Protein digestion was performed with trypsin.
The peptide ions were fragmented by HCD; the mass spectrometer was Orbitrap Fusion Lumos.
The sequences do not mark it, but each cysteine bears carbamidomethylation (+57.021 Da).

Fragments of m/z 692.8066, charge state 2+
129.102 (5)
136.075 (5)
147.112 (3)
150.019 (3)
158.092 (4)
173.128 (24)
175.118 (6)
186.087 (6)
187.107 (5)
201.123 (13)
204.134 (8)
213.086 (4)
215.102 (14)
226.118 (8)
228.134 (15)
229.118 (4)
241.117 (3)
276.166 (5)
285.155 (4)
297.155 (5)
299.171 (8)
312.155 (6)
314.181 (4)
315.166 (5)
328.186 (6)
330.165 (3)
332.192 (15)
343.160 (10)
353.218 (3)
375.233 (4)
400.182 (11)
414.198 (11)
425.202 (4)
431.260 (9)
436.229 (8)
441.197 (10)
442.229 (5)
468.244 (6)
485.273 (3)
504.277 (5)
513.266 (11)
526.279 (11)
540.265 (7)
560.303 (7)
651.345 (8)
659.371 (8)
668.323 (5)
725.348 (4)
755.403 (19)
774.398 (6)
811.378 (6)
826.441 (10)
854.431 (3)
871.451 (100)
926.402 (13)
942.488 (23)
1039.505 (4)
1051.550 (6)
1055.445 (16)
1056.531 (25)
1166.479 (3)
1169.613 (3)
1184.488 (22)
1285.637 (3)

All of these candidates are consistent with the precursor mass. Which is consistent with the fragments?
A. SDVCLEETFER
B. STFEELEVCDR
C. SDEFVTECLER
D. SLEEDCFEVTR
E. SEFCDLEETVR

Answer: D

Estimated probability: 99%
Ions assigned: 175.118: y1 | 276.166: y2 | 375.233: y3 | 504.277: y4 | 651.345: y5 | 811.378: y6 | 926.402: y7 | 1055.445: y8 | 1184.488: y9 | 201.123: b2 | 330.165: b3 | 158.092: y1-NH3 | 1166.479: y9-H2O | 312.155: b3-H2O | 441.197: b4-H2O | 173.128: a2